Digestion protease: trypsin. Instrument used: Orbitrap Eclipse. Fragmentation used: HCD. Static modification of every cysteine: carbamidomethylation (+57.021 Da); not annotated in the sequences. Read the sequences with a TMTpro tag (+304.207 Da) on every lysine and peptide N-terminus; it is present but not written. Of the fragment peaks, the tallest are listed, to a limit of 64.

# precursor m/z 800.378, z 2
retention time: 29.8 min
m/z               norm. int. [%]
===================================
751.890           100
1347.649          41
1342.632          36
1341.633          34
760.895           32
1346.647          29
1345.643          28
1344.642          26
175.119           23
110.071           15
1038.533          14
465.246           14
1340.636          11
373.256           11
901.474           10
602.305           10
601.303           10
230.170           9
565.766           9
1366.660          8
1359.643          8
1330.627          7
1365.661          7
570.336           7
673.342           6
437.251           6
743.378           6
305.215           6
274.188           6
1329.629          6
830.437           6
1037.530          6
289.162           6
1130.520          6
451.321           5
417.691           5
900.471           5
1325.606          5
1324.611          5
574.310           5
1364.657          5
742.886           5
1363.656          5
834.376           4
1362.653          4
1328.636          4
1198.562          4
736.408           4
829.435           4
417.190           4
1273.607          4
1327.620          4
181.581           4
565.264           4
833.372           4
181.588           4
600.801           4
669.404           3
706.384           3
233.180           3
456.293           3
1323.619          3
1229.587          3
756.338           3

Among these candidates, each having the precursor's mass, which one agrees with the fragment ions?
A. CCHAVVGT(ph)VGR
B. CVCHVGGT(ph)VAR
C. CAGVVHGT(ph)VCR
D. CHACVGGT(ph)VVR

Final answer: D, CHACVGGT(ph)VVR. b and y ions matched: 3 for A, 2 for B, 2 for C and 7 for D.

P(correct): 99%
Labelled peaks:
y1	175.119
H immonium	110.071
b1	465.246
y3	373.256
b2	602.305
y6-H3PO4	570.336
b3	673.342
a1	437.251
intact tag	305.215
y2	274.188
y10-H3PO4	1037.530
y9-H3PO4	900.471
a2	574.310
y8-H3PO4	829.435
b8-H3PO4++	565.264
b4	833.372
y7-H3PO4	669.404
y4-H3PO4	456.293